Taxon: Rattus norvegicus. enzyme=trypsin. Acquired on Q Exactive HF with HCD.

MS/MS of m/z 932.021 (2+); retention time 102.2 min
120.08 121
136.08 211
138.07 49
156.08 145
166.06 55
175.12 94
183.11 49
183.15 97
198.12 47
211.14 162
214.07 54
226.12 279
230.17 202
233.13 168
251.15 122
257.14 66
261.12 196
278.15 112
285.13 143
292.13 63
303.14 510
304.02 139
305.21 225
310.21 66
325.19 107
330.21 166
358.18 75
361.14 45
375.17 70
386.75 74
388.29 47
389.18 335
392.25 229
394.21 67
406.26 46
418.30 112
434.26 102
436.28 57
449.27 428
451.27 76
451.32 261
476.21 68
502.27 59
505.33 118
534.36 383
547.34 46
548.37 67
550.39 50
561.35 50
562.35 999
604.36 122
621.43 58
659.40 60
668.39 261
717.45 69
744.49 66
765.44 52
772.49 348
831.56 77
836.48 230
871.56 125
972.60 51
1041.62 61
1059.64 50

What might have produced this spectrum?
(+304.21)-SGIPIVTSPYQIHF, 99%

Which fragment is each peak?
b3 = 562.35; y2 = 303.14; b2 = 449.27; a3 = 534.36; b5 = 772.49; int. PYQ = 389.18; b1 = 392.25; tag ion = 305.21; immonium Y = 136.08; y2-H2O = 285.13; b6 = 871.56; immonium F = 120.08; int. SPYQ = 476.21; int. PIV = 310.21; a5 = 744.49; b8-H2O = 1041.62; b4 = 659.40; int. PYQI = 502.27; b7 = 972.60; b8 = 1059.64

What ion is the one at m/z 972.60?
Peak at m/z 972.60, assigned b7: the first 7 residues (SGIPIVT), charge 1+.

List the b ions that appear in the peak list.
b1, b2, b3, b4, b5, b6, b7 and b8.

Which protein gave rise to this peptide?
Complement C3 (C3, P01026), residues 344 to 357.

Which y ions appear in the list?
y2.